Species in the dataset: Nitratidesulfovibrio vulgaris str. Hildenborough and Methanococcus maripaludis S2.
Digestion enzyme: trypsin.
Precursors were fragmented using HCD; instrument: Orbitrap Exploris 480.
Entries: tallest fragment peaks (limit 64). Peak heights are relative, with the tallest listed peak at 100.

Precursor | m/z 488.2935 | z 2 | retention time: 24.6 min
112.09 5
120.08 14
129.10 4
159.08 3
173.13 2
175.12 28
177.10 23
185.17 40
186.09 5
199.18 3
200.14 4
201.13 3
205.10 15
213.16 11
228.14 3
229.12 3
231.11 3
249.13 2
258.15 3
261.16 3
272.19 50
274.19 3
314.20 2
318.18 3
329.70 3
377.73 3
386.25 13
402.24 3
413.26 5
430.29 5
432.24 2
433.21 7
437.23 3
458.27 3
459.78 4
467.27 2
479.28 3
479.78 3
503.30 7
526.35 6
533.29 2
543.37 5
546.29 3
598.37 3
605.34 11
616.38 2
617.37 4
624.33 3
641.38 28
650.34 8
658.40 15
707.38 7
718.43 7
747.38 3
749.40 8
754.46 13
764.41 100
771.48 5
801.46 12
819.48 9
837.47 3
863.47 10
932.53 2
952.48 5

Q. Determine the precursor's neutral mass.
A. 974.572 Da [(m/z − 1.00728) × 2].

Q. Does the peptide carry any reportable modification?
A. Modifications to report: none.

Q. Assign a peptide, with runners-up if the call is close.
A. GFIDIVRR
Reliability: confident, 99%
Other possibilities: none in contention

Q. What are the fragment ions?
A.
- Imm-R-NH3, 112.09
- Imm-F, 120.08
- y1+, 175.12
- a2+, 177.10
- IV-CO internal, 185.17
- ID-CO internal, 201.13
- b2+, 205.10
- IV internal, 213.16
- ID internal, 229.12
- FI internal, 261.16
- y4++, 272.19
- y2-NH3+, 314.20
- b3+, 318.18
- y5++, 329.70
- y6-NH3++, 377.73
- y6++, 386.25
- y3-NH3+, 413.26
- y3+, 430.29
- b4+, 433.21
- y7++, 459.78
- p-H2O++, 479.28
- p-NH3++, 479.78
- y4-NH3+, 526.35
- y4+, 543.37
- b5+, 546.29
- y5-NH3+, 641.38
- y5+, 658.40
- y6-NH3+, 754.46
- y6+, 771.48
- b7+, 801.46

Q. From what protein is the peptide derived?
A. Pyruvate carboxylase (DVU_1834, Q72B06, Nitratidesulfovibrio vulgaris), residues 1000 to 1007.